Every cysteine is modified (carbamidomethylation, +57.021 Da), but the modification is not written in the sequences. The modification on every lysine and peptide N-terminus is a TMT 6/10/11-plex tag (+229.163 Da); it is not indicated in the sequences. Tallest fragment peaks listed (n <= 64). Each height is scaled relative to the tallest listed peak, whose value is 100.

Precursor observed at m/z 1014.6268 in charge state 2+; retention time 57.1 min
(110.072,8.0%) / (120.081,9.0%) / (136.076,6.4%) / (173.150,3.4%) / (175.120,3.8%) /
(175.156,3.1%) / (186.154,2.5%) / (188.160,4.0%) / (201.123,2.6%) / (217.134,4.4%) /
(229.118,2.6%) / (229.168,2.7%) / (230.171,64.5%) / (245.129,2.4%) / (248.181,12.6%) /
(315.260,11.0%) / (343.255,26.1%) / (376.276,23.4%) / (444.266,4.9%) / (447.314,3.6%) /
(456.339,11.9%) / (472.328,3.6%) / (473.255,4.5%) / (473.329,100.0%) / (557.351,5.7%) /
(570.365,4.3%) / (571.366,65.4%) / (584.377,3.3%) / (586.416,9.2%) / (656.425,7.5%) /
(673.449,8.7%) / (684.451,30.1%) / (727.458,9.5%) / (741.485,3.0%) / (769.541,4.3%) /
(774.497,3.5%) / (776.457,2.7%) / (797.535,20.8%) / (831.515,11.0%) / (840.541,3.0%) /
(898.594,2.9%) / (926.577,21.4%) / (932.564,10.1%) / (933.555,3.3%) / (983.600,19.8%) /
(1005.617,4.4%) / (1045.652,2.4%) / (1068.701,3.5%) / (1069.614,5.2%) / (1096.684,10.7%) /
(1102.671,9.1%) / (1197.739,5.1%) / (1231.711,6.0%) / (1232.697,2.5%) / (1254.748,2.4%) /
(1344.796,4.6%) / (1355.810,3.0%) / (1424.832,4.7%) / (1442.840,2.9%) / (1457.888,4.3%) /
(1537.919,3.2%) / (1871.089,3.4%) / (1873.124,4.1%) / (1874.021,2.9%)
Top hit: LLDLLEGLTGTSLPK (0.99)
Modified residues: only the fixed ones
Matched intensity: 79%
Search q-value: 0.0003
Species: Homo sapiens
Observed mass: 2027.239 Da
Order taken from the database: none
Interpreted peaks:
376.28  y1
473.33  y2
586.42  y3
673.45  y4
774.50  y5
831.52  y6
932.56  y7
1045.65  y8
1102.67  y9
1231.71  y10
1344.80  y11
1457.89  y12
343.26  b1
456.34  b2
571.37  b3
684.45  b4
797.54  b5
926.58  b6
983.60  b7
1096.68  b8
1197.74  b9
1254.75  b10
1355.81  b11
1442.84  b12
656.43  y4-17
1424.83  b12-18
1537.92  b13-18
315.26  a1
769.54  a5
1005.62  p-18^2
201.12  SL internal
229.12  LD internal
230.17  tag ion

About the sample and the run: The sample analysed here came from Homo sapiens. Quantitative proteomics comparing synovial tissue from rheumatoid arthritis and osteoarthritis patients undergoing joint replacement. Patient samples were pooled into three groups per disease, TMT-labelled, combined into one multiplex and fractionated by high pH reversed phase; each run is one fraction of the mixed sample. Recorded for this sample: run type: fraction series; material: synovial tissue; mixed groups: rheumatoid arthritis pools and osteoarthritis pools; extract: high pH reversed-phase peptide fraction. Proteins were proteolysed with trypsin. The instrument was Q Exactive, and the fragmentation method was HCD.